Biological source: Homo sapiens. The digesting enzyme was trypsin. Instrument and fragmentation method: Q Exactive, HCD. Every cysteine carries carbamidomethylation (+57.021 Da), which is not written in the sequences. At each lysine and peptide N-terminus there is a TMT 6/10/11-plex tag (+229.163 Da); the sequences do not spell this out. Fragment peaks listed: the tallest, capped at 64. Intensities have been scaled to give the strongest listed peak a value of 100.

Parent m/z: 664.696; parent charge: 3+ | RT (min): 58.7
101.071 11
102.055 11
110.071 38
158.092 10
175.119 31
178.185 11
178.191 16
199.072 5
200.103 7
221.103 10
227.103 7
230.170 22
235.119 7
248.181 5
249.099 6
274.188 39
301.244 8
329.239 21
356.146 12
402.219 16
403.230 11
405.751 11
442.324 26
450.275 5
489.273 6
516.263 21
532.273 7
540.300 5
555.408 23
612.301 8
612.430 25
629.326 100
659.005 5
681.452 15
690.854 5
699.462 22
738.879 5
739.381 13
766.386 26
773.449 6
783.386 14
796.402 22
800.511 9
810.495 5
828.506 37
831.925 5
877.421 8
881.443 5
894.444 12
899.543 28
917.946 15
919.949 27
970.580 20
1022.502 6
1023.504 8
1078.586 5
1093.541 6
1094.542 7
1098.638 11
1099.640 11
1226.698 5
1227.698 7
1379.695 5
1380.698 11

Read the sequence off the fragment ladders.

With a charge of 3+, the precursor at m/z 664.696 amounts to 1991.066 Da as a neutral molecule.

In the y series, reading runs from the C-terminus and begins at water plus a proton (19.018):
y1 175.119: +156.101 = R
y2 274.188: +99.069 = V
y3 403.230: +129.042 = E
y4 532.273: +129.043 = E
y5 629.326: +97.053 = P
y6 766.386: +137.060 = H
y7 894.444: +128.058 = Q
y8 1022.502: +128.058 = Q
y9 1093.541: +71.039 = A
From the final y ion to the full peptide (MH+): 898.53 = a stretch of undetermined residues

Start at 1.007 (a proton) and follow the b series from the N-terminus:
b1 329.239: +328.232 = V with the terminal +229.16
b2 442.324: +113.085 = L/I
b3 555.408: +113.084 = L/I
b4 612.430: +57.022 = G
b5 699.462: +87.032 = S
b6 828.506: +129.044 = E
b7 899.543: +71.037 = A
b8 970.580: +71.037 = A
b9 1098.638: +128.058 = Q
b10 1226.698: +128.060 = Q

Assigned peptide VILGSEAAQQHPEEVR, theoretical mass 1991.064 Da. The mass differences alone cannot distinguish L from I.

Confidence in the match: high
Assigned peaks:
101.071: imm. Q
102.055: imm. E
110.071: imm. H
158.092: y1-NH3
175.119: y1
200.103: AQ internal
227.103: PE internal
230.170: cleaved tag
235.119: HP internal
274.188: y2
301.244: a1
329.239: b1
356.146: PEE internal
403.230: y3
442.324: b2
532.273: y4
555.408: b3
612.301: y5-NH3
612.430: b4
629.326: y5
681.452: b5-H2O
699.462: b5
766.386: y6
800.511: a6
810.495: b6-H2O
828.506: b6
877.421: y7-NH3
894.444: y7
899.543: b7
970.580: b8
1022.502: y8
1093.541: y9
1094.542: y9 iso1
1098.638: b9
1099.640: b9 iso1
1226.698: b10
1227.698: b10 iso1